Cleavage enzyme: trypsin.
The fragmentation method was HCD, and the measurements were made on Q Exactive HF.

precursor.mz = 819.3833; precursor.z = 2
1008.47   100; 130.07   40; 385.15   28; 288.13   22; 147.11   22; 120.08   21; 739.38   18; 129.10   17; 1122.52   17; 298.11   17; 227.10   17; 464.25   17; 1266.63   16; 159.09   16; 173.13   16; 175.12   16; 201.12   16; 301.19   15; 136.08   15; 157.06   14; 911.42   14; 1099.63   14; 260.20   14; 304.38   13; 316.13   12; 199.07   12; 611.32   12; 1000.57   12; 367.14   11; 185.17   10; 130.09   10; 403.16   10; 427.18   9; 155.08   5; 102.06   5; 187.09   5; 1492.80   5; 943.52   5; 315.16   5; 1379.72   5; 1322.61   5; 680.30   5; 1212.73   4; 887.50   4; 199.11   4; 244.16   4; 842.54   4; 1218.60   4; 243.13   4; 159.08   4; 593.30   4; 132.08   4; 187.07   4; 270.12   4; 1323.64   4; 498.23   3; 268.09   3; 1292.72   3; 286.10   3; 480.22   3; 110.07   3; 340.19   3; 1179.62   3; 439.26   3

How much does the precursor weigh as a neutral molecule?
M = (m/z − 1.00728) × 2 = 1636.752 Da.

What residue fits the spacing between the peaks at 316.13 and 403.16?
The separation is 87.03, consistent with serine (S) at residue mass 87.03.

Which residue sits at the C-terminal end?
Lysine, i.e. K.

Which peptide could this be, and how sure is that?
EWSLNPGDGAFYGPK
Estimated probability: 99%

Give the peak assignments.
147.11 is y1, 244.16 is y2, 301.19 is y3, 464.25 is y4, 611.32 is y5, 739.38 is y7, 911.42 is y9, 1008.47 is y10, 1122.52 is y11, 1322.61 is y13, 316.13 is b2, 403.16 is b3, 129.10 is y1-H2O, 130.09 is y1-NH3, 298.11 is b2-H2O, 385.15 is b3-H2O, 498.23 is b4-H2O, 102.06 is a1, 288.13 is a2, 155.08 is internal PG, 173.13 is internal SL-CO, 201.12 is internal SL, 315.16 is internal SLN, 120.08 is imm. F, 136.08 is imm. Y, 159.09 is imm. W

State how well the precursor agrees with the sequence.
Error in ppm: -0.1 (calculated m/z 819.3834).

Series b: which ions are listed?
b2 and b3.